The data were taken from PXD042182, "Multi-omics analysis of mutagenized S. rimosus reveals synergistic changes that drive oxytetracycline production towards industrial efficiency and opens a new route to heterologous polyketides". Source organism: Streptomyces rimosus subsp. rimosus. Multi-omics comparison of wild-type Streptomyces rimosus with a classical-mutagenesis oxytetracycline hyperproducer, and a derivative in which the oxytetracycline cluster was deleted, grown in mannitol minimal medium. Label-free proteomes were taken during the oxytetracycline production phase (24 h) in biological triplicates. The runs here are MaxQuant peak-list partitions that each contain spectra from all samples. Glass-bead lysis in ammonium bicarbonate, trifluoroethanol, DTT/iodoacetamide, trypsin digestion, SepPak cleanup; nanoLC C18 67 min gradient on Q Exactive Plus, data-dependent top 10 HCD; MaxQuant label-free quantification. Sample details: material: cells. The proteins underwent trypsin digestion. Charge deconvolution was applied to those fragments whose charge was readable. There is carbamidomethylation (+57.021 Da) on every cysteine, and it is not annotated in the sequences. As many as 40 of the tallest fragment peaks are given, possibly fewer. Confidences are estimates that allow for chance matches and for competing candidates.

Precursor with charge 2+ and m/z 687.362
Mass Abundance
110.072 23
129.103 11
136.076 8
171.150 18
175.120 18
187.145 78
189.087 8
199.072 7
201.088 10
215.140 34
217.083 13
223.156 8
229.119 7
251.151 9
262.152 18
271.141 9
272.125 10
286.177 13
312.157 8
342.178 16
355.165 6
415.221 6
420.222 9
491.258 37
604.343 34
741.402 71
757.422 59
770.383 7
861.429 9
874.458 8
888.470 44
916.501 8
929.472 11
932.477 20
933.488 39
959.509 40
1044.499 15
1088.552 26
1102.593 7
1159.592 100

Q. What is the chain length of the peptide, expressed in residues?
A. Its length is 13 residues.

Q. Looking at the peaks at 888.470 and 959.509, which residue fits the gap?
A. The gap is 71.039, which matches alanine (A), residue mass 71.037.

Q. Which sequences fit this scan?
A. TIAEAFHIASTGR [99%]

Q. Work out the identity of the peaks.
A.
- 110.072: Imm-H
- 175.120: y1
- 187.145: a2
- 189.087: internal ST
- 201.088: internal AE
- 215.140: b2
- 223.156: internal HI-CO
- 251.151: internal HI
- 272.125: internal AEA
- 286.177: b3
- 415.221: b4
- 420.222: y4
- 491.258: y5
- 604.343: y6
- 741.402: y7
- 770.383: b7
- 888.470: y8
- 959.509: y9
- 1088.552: y10
- 1159.592: y11

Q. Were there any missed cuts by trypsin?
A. No missed cleavages.

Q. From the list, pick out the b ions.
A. b2, b3, b4 and b7.